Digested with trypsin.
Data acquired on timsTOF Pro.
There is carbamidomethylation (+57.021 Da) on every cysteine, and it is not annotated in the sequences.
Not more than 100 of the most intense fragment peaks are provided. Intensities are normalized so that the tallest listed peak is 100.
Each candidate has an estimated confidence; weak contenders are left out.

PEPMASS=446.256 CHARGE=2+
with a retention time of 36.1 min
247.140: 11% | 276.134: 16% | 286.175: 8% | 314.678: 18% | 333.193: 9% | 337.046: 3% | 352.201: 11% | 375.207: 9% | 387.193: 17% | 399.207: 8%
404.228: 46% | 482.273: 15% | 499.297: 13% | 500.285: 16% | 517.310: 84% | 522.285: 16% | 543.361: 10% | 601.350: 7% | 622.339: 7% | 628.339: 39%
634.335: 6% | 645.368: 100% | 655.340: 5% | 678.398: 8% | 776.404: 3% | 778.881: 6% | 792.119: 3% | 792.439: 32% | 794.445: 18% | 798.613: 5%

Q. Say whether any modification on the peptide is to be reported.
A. No, none.

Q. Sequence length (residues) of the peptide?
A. A total of 8 residues.

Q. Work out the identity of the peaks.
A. y3+ +GTR (333.19) | y4+ +A (404.23) | y5+ +L (517.31) | y6+ +Q (645.37) | y7+ +F (792.44) | b2+ +VF (247.14) | b3+ +Q (375.21) | y4-NH3+ (387.19) | y5-H2O+ (499.30) | y5-NH3+ (500.29) | y6-NH3+ (628.34) | y6-NH3++ (314.68) | int. FQ (276.13)

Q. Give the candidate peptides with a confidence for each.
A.
- VFQLAGTR | near certain, 99%

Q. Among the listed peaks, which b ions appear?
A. b2 and b3.

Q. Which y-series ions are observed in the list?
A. y3, y4, y5, y6 and y7.